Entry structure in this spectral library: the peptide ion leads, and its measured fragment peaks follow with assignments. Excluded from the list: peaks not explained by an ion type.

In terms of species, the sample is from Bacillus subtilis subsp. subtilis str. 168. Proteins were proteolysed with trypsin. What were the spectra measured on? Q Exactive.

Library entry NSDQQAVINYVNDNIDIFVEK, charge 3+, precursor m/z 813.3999
120.081 <195> = Imm-F
129.102 <127> = y1-H2O
130.086 <88> = y1-NH3
136.076 <1000> = Imm-Y
147.113 <186> = y1
200.140 <539> = internal IN-CO
201.123 <97> = internal ID-CO
202.082 <157> = b2
228.134 <717> = internal IN
229.118 <106> = internal ID
250.118 <169> = internal NY-CO
258.145 <123> = y2-H2O
276.154 <125> = y2
278.115 <143> = internal NY
375.222 <110> = y3
376.184 <115> = internal DIF
522.290 <282> = y4
635.372 <115> = y5
644.260 <119> = b6
726.311 <164> = b7-NH3
743.330 <204> = b7
750.400 <174> = y6
1092.551 <108> = y9
1133.520 <79> = b10
1206.599 <741> = y10
Conf.: 99%